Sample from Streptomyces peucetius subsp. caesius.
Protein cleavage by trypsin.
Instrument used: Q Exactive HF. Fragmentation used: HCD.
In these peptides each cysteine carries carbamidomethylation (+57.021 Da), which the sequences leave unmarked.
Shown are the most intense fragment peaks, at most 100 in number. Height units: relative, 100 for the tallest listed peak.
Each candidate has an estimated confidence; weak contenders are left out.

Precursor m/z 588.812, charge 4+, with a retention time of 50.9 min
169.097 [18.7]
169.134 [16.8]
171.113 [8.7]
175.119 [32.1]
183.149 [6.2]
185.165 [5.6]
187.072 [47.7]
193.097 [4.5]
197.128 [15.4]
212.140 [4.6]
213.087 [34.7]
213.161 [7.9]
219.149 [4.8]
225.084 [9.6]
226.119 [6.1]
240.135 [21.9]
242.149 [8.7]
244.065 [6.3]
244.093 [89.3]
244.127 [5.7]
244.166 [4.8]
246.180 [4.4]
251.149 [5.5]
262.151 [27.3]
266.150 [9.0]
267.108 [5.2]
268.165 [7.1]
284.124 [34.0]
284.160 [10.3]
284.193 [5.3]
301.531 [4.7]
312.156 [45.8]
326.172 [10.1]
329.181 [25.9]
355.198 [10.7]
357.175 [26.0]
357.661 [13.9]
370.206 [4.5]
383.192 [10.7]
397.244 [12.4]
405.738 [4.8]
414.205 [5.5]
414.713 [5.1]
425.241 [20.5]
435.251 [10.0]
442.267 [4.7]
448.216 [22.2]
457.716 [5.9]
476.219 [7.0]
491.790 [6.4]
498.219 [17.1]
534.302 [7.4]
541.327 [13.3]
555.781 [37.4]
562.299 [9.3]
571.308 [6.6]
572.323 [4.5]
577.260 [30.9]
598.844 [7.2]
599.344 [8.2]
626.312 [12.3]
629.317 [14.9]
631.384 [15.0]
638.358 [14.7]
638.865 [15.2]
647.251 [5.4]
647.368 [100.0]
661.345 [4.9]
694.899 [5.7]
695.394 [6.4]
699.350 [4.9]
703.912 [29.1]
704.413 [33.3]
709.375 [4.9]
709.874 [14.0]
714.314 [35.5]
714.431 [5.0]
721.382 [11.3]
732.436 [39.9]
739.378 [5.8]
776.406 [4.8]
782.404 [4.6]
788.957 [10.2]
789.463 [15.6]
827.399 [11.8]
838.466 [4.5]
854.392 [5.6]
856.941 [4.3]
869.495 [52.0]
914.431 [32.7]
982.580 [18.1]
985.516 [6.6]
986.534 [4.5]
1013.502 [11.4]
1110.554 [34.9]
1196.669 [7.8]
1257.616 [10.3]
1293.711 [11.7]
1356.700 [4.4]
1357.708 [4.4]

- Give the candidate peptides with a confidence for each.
  ASVPADVDKIVFPVSIHEGESR [99%]

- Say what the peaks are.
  {"555.781": "y10++", "714.314": "y6", "1110.554": "y10", "284.124": "internal-PAD", "914.431": "y8", "175.119": "y1", "577.260": "y5", "262.151": "y2", "448.216": "y4", "240.135": "b3-H2O", "498.219": "internal-PADVD", "629.317": "y11++", "357.661": "y6++", "397.244": "internal-PVSI", "626.312": "internal-PADVDK", "827.399": "y7", "1013.502": "y9", "383.192": "internal-VPAD", "355.198": "b4", "284.160": "internal-SVP", "1257.616": "y11", "266.150": "internal-SVP-H2O", "534.302": "internal-PVSIH", "268.165": "internal-VPA", "457.716": "y8++", "414.205": "y7++", "1357.708": "y12 isotope", "1356.700": "y12", "856.941": "y15++"}

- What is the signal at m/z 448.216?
  m/z 448.216 corresponds to y4, i.e. the last 4 residues (GESR), charge 1+.

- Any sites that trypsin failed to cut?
  The number of missed sites is 1: after K9.

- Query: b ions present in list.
  b4.

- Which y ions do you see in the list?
  y1, y2, y4, y5, y6, y7, y8, y9, y10, y11, y12 and y15.